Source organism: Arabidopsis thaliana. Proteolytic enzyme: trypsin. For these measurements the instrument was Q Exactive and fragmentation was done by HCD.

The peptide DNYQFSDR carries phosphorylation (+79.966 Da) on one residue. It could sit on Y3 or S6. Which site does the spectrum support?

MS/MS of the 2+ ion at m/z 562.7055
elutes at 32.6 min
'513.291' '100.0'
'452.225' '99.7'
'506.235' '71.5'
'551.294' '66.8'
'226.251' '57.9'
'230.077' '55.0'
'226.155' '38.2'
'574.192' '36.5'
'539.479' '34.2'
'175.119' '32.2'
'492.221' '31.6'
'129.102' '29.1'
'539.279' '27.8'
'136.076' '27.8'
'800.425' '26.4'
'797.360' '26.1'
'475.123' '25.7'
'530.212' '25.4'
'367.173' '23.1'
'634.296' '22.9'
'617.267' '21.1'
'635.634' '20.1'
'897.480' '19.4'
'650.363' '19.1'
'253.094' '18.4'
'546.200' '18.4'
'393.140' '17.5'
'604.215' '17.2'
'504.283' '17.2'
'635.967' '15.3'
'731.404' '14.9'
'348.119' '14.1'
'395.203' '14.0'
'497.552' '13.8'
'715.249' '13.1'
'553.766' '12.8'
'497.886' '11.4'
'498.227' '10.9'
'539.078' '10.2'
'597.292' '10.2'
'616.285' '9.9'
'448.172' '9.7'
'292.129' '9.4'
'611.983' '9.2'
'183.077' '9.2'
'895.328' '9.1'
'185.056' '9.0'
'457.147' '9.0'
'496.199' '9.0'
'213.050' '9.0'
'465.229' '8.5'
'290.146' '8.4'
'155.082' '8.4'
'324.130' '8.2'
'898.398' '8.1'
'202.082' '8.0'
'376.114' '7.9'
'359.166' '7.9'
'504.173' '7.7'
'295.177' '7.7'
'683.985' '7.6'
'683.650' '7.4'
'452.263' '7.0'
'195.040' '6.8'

The site is S6, and the peptide is written DNYQFS[Phospho]DR. The modification must be on S6, not on Y3, to fit b3 at 393.140, y3 at 457.147 and y4 at 604.215.

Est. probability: 0.99
Matched peaks: {"175.119": "y1", "290.146": "y2", "457.147": "y3", "604.215": "y4", "895.328": "y6", "448.172": "y6 2+", "230.077": "b2", "393.140": "b3", "359.166": "y3-H3PO4", "506.235": "y4-H3PO4", "634.296": "y5-H3PO4", "715.249": "y5-NH3", "797.360": "y6-H3PO4", "213.050": "b2-NH3", "376.114": "b3-NH3", "504.173": "b4-NH3", "202.082": "a2", "136.076": "Imm-Y"}